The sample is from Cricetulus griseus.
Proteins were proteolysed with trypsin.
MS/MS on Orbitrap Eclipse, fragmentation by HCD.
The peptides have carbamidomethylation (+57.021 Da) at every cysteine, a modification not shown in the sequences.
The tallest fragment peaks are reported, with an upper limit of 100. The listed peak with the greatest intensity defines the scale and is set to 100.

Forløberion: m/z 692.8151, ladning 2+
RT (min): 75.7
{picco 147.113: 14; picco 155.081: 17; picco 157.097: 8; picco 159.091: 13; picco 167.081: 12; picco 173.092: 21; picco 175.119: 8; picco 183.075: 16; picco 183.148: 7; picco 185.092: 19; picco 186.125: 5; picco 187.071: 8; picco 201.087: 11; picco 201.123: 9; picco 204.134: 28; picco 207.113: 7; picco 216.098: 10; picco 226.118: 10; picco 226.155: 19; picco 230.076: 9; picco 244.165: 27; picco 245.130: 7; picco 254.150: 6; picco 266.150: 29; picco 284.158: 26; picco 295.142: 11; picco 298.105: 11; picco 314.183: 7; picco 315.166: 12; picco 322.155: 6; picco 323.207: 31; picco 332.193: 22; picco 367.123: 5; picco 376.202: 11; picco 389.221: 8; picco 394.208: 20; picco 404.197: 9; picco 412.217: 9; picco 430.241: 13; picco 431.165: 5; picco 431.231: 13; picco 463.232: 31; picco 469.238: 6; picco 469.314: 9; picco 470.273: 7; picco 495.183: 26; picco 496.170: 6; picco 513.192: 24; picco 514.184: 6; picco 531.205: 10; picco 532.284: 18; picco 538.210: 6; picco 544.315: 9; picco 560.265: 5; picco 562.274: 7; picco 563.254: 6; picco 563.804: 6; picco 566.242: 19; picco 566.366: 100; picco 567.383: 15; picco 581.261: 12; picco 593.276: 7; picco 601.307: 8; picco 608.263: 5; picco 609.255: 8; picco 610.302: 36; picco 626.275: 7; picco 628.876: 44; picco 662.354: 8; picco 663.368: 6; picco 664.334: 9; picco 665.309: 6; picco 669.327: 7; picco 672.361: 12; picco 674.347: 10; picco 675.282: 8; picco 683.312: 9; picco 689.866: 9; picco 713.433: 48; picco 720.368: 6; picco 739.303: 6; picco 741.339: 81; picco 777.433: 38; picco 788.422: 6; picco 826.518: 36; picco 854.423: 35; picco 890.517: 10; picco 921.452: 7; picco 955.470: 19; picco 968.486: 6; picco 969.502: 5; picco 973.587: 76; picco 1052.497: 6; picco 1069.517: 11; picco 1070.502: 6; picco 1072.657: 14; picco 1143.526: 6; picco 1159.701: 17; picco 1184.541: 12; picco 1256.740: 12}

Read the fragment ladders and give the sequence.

The neutral mass is 1383.616 Da for the 2+ precursor at m/z 692.8151.

y fragments, read from the C-terminus, starting with one water and one proton (19.018):
y1 147.113: +128.095 = K
y2 204.134: +57.021 = G
y3 332.193: +128.059 = Q
y4 463.232: +131.039 = M
y5 610.302: +147.070 = F
y6 741.339: +131.037 = M
y7 854.423: +113.084 = L/I
y8 955.470: +101.047 = T
y9 1069.517: +114.047 = N
y10 1184.541: +115.024 = D
From: last y ion; to: whole peptide (MH+); difference: 200.08 = a gap consistent with A + E

b ions in order from the N-terminus, measured from a proton (1.007):
b2 201.087: +200.080 = a gap consistent with A + E
b ion 531.205: +330.118 = unidentified residues

Partial sequence: [200.080 Da]DNTLMFMQGK. Leu and Ile weigh the same, so both are written L.

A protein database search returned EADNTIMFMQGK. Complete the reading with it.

200.080 = EA (calculated 200.080)
Whole peptide: calculated 1383.616 Da, measured 1383.616.

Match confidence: firm
Annotation:
y1+: 147.11
y2+: 204.13
y3+: 332.19
y4+: 463.23
y5+: 610.30
y6+: 741.34
y7+: 854.42
y8+: 955.47
y9+: 1069.52
y10+: 1184.54
b2+: 201.09
b5+: 531.21
y2-H2O+: 186.13
y3-H2O+: 314.18
y3-NH3+: 315.17
y5-NH3+: 593.28
y8-H2O++: 469.24
y9-NH3+: 1052.50
b2-H2O+: 183.08
b3-H2O+: 298.11
b5-H2O+: 513.19
b5-NH3+: 514.18
b6-H2O+: 626.28
a2+: 173.09